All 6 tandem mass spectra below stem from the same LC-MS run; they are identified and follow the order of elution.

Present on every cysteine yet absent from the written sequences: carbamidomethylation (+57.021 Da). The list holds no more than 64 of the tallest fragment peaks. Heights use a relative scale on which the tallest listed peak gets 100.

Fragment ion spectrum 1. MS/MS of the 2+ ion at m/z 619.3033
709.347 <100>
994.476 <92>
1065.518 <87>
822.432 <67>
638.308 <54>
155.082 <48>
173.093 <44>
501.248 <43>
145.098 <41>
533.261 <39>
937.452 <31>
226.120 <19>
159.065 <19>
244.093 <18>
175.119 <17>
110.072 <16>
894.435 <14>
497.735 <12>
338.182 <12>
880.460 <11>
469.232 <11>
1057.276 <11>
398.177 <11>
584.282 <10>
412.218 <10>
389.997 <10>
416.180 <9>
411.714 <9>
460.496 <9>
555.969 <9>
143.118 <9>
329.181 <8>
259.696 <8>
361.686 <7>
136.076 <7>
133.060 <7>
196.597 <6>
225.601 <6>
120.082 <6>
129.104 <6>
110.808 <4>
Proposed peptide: ATAGDIAHYYR
Probability correct: 99%
Could also be: none
Monoisotopic mass: 1236.5887 Da
Backbone bonds with an ion: 9 of 10
Fragment annotation:
709.347 <100> = y5+
994.476 <92> = y8+
1065.518 <87> = y9+
822.432 <67> = y6+
638.308 <54> = y4+
155.082 <48> = b2-H2O+
173.093 <44> = b2+
501.248 <43> = y3+
145.098 <41> = a2+
533.261 <39> = y9++
937.452 <31> = y7+
226.120 <19> = b3-H2O+
159.065 <19> = unknown
244.093 <18> = internal AGD
175.119 <17> = y1+
110.072 <16> = imm. H
894.435 <14> = unknown
497.735 <12> = y8++
338.182 <12> = y2+
880.460 <11> = unknown
469.232 <11> = y7++
1057.276 <11> = unknown
398.177 <11> = unknown
584.282 <10> = unknown
412.218 <10> = unknown
389.997 <10> = unknown
416.180 <9> = b5+
411.714 <9> = y6++
460.496 <9> = unknown
555.969 <9> = unknown
143.118 <9> = unknown
329.181 <8> = unknown
259.696 <8> = unknown
361.686 <7> = unknown
136.076 <7> = imm. Y
133.060 <7> = unknown
196.597 <6> = unknown
225.601 <6> = unknown
120.082 <6> = unknown
129.104 <6> = unknown
110.808 <4> = unknown

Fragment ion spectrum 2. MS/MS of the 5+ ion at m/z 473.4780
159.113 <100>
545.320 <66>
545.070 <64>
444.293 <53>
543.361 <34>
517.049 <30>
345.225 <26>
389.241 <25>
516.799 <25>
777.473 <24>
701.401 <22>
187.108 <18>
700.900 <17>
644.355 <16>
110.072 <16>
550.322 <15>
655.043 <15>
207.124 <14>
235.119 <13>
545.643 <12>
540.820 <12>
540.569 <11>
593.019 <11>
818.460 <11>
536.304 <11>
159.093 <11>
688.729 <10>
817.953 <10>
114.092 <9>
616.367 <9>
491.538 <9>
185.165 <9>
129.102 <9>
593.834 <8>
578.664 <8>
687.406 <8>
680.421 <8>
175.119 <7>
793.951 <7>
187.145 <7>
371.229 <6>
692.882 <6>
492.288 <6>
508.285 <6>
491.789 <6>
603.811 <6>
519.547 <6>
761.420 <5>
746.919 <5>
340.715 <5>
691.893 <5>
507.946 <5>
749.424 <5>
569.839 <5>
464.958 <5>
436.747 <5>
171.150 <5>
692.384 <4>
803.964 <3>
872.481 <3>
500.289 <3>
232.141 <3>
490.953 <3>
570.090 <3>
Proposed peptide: SVLTWKHRKEHAIPHVVLGR
Probability correct: 99%
Could also be: none
Monoisotopic mass: 2362.3498 Da
Backbone bonds with an ion: 12 of 19
Fragment annotation:
159.113 <100> = a2+
545.320 <66> = unknown
545.070 <64> = unknown
444.293 <53> = y4+
543.361 <34> = y5+
517.049 <30> = unknown
345.225 <26> = y3+
389.241 <25> = y7++
516.799 <25> = unknown
777.473 <24> = y7+
701.401 <22> = unknown
187.108 <18> = b2+
700.900 <17> = unknown
644.355 <16> = unknown
110.072 <16> = imm. H
550.322 <15> = y14+++
655.043 <15> = y16+++
207.124 <14> = internal PH-CO
235.119 <13> = internal PH
545.643 <12> = unknown
540.820 <12> = unknown
540.569 <11> = unknown
593.019 <11> = y15+++
818.460 <11> = unknown
536.304 <11> = unknown
159.093 <11> = imm. W
688.729 <10> = y17+++
817.953 <10> = unknown
114.092 <9> = unknown
616.367 <9> = unknown
491.538 <9> = unknown
185.165 <9> = unknown
129.102 <9> = unknown
593.834 <8> = unknown
578.664 <8> = unknown
687.406 <8> = unknown
680.421 <8> = y6+
175.119 <7> = y1+
793.951 <7> = b13++
187.145 <7> = unknown
371.229 <6> = unknown
692.882 <6> = b11-H2O++
492.288 <6> = unknown
508.285 <6> = unknown
491.789 <6> = unknown
603.811 <6> = unknown
519.547 <6> = unknown
761.420 <5> = unknown
746.919 <5> = unknown
340.715 <5> = y6++
691.893 <5> = unknown
507.946 <5> = unknown
749.424 <5> = unknown
569.839 <5> = unknown
464.958 <5> = unknown
436.747 <5> = unknown
171.150 <5> = unknown
692.384 <4> = unknown
803.964 <3> = unknown
872.481 <3> = unknown
500.289 <3> = internal VLTW
232.141 <3> = y2+
490.953 <3> = unknown
570.090 <3> = unknown

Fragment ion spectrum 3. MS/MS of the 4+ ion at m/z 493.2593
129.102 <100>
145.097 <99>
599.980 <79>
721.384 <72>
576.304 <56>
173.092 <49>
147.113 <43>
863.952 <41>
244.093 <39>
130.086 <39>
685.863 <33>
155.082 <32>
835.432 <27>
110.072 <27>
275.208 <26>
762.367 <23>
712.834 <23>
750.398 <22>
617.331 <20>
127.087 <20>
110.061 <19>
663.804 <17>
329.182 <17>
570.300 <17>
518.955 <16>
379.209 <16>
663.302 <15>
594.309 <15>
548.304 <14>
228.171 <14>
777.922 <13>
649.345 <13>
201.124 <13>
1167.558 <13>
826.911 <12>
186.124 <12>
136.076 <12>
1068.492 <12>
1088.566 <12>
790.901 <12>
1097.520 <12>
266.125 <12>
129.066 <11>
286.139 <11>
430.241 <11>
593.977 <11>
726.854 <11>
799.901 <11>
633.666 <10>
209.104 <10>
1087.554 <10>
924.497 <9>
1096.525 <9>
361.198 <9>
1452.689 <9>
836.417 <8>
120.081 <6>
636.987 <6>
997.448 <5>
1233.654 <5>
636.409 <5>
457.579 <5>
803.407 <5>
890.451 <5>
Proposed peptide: ATAGDIAHYYRDYVVKK
Probability correct: 99%
Could also be: none
Monoisotopic mass: 1969.0058 Da
Backbone bonds with an ion: 11 of 16
Fragment annotation:
129.102 <100> = y1-H2O+
145.097 <99> = a2+
599.980 <79> = y15+++
721.384 <72> = y11++
576.304 <56> = y14+++
173.092 <49> = b2+
147.113 <43> = y1+
863.952 <41> = y14++
244.093 <39> = internal AGD
130.086 <39> = y1-NH3+
685.863 <33> = y10++
155.082 <32> = b2-H2O+
835.432 <27> = y13++
110.072 <27> = imm. H
275.208 <26> = y2+
762.367 <23> = unknown
712.834 <23> = unknown
750.398 <22> = unknown
617.331 <20> = y9++
127.087 <20> = unknown
110.061 <19> = unknown
663.804 <17> = unknown
329.182 <17> = unknown
570.300 <17> = unknown
518.955 <16> = y12+++
379.209 <16> = unknown
663.302 <15> = unknown
594.309 <15> = unknown
548.304 <14> = unknown
228.171 <14> = internal VK
777.922 <13> = y12++
649.345 <13> = unknown
201.124 <13> = unknown
1167.558 <13> = unknown
826.911 <12> = unknown
186.124 <12> = unknown
136.076 <12> = imm. Y
1068.492 <12> = unknown
1088.566 <12> = unknown
790.901 <12> = unknown
1097.520 <12> = unknown
266.125 <12> = unknown
129.066 <11> = internal AG
286.139 <11> = internal GDI
430.241 <11> = unknown
593.977 <11> = unknown
726.854 <11> = unknown
799.901 <11> = unknown
633.666 <10> = y16+++
209.104 <10> = internal AH
1087.554 <10> = unknown
924.497 <9> = unknown
1096.525 <9> = unknown
361.198 <9> = unknown
1452.689 <9> = unknown
836.417 <8> = unknown
120.081 <6> = unknown
636.987 <6> = unknown
997.448 <5> = unknown
1233.654 <5> = y9+
636.409 <5> = y5+
457.579 <5> = y10+++
803.407 <5> = unknown
890.451 <5> = y15-H2O++

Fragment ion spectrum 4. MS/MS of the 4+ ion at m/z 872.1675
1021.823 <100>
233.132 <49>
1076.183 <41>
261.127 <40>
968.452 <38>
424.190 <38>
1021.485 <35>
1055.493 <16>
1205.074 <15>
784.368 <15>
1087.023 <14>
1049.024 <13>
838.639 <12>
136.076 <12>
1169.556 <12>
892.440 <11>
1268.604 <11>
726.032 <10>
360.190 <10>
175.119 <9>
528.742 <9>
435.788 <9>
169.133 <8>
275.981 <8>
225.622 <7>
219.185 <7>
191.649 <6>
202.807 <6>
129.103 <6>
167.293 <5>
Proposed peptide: M[Oxidation]LYPEYHKVHQMMREQSILSPSPYEGYR
Probability correct: 90%
Could also be: none
Monoisotopic mass: 3484.6366 Da
Backbone bonds with an ion: 7 of 27
Fragment annotation:
1021.823 <100> = y25+++ isotope
233.132 <49> = a2+
1076.183 <41> = unknown
261.127 <40> = b2+
968.452 <38> = y8+
424.190 <38> = b3+
1021.485 <35> = y25+++
1055.493 <16> = y9+
1205.074 <15> = unknown
784.368 <15> = y6+
1087.023 <14> = unknown
1049.024 <13> = unknown
838.639 <12> = unknown
136.076 <12> = imm. Y
1169.556 <12> = unknown
892.440 <11> = unknown
1268.604 <11> = y21++
726.032 <10> = unknown
360.190 <10> = b3-CH4SO+
175.119 <9> = y1+
528.742 <9> = unknown
435.788 <9> = unknown
169.133 <8> = unknown
275.981 <8> = unknown
225.622 <7> = unknown
219.185 <7> = unknown
191.649 <6> = unknown
202.807 <6> = unknown
129.103 <6> = unknown
167.293 <5> = unknown

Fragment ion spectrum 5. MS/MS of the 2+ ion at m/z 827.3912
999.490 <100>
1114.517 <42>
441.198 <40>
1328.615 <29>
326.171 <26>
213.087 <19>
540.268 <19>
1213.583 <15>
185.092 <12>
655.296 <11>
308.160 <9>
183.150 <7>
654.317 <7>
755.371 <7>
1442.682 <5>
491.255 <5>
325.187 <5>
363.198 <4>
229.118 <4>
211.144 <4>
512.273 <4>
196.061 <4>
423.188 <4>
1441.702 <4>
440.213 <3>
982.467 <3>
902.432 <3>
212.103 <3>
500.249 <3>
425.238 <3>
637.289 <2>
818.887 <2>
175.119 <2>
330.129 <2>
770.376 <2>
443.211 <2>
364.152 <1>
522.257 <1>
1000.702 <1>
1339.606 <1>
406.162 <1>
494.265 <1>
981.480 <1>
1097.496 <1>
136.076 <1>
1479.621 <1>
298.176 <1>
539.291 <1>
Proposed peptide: N[Deamidated]PIDVDPFTYQSTR
Probability correct: 99%
Could also be: none
Monoisotopic mass: 1652.7682 Da
Backbone bonds with an ion: 11 of 13
Fragment annotation:
999.490 <100> = y8+
1114.517 <42> = y9+
441.198 <40> = b4+
1328.615 <29> = y11+
326.171 <26> = b3+
213.087 <19> = b2+
540.268 <19> = b5+
1213.583 <15> = y10+
185.092 <12> = a2+
655.296 <11> = b6+
308.160 <9> = b3-H2O+
183.150 <7> = internal PI-CO
654.317 <7> = y5+
755.371 <7> = y6+
1442.682 <5> = unknown
491.255 <5> = y4+
325.187 <5> = unknown
363.198 <4> = y3+
229.118 <4> = internal ID
211.144 <4> = internal PI
512.273 <4> = a5+
196.061 <4> = b2-NH3+
423.188 <4> = b4-H2O+
1441.702 <4> = y12+
440.213 <3> = unknown
982.467 <3> = unknown
902.432 <3> = y7+
212.103 <3> = unknown
500.249 <3> = y8++
425.238 <3> = internal PIDV
637.289 <2> = b6-H2O+
818.887 <2> = p-NH3++
175.119 <2> = y1+
330.129 <2> = internal DVD
770.376 <2> = unknown
443.211 <2> = y7-NH3++
364.152 <1> = unknown
522.257 <1> = b5-H2O+
1000.702 <1> = unknown
1339.606 <1> = unknown
406.162 <1> = unknown
494.265 <1> = unknown
981.480 <1> = y8-H2O+
1097.496 <1> = y9-NH3+
136.076 <1> = imm. Y
1479.621 <1> = unknown
298.176 <1> = a3+
539.291 <1> = unknown

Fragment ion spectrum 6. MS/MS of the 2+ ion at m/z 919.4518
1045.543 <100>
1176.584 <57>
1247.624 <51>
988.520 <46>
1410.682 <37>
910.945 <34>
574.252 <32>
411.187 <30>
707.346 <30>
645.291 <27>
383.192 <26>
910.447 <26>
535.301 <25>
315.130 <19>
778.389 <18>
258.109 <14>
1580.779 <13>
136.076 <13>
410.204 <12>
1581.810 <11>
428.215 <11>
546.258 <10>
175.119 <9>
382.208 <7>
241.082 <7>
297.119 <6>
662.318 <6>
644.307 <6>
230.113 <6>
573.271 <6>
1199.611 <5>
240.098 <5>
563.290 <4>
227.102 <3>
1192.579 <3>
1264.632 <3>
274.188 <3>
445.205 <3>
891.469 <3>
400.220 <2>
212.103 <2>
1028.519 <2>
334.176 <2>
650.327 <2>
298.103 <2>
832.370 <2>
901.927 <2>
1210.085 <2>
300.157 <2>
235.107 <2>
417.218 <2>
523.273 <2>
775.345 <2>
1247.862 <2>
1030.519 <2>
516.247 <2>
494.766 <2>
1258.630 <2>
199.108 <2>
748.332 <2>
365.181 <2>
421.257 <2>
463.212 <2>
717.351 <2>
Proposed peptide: QEGLYAMGPLAGDNFVR
Probability correct: 99%
Could also be: none
Monoisotopic mass: 1836.8829 Da
Backbone bonds with an ion: 15 of 16
Fragment annotation:
1045.543 <100> = y10+
1176.584 <57> = y11+
1247.624 <51> = y12+
988.520 <46> = y9+
1410.682 <37> = y13+
910.945 <34> = p-NH3++
574.252 <32> = b5-NH3+
411.187 <30> = b4-NH3+
707.346 <30> = y6+
645.291 <27> = b6-NH3+
383.192 <26> = unknown
910.447 <26> = p-H2O++
535.301 <25> = y4+
315.130 <19> = b3+
778.389 <18> = y7+
258.109 <14> = b2+
1580.779 <13> = y15+
136.076 <13> = imm. Y
410.204 <12> = b4-H2O+
1581.810 <11> = unknown
428.215 <11> = b4+
546.258 <10> = unknown
175.119 <9> = y1+
382.208 <7> = unknown
241.082 <7> = b2-NH3+
297.119 <6> = b3-H2O+
662.318 <6> = b6+
644.307 <6> = b6-H2O+
230.113 <6> = a2+
573.271 <6> = b5-H2O+
1199.611 <5> = unknown
240.098 <5> = b2-H2O+
563.290 <4> = unknown
227.102 <3> = unknown
1192.579 <3> = unknown
1264.632 <3> = unknown
274.188 <3> = y2+
445.205 <3> = unknown
891.469 <3> = y8+
400.220 <2> = a4+
212.103 <2> = unknown
1028.519 <2> = y10-NH3+
334.176 <2> = internal GLY
650.327 <2> = y5+
298.103 <2> = b3-NH3+
832.370 <2> = b8-H2O+
901.927 <2> = unknown
1210.085 <2> = unknown
300.157 <2> = internal EGL
235.107 <2> = internal YA
417.218 <2> = unknown
523.273 <2> = y10++
775.345 <2> = b7-H2O+
1247.862 <2> = unknown
1030.519 <2> = unknown
516.247 <2> = unknown
494.766 <2> = y9++
1258.630 <2> = unknown
199.108 <2> = unknown
748.332 <2> = unknown
365.181 <2> = unknown
421.257 <2> = y3+
463.212 <2> = unknown
717.351 <2> = unknown

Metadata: Sample organism: Homo sapiens. Enzyme: trypsin. Fragmentation by HCD.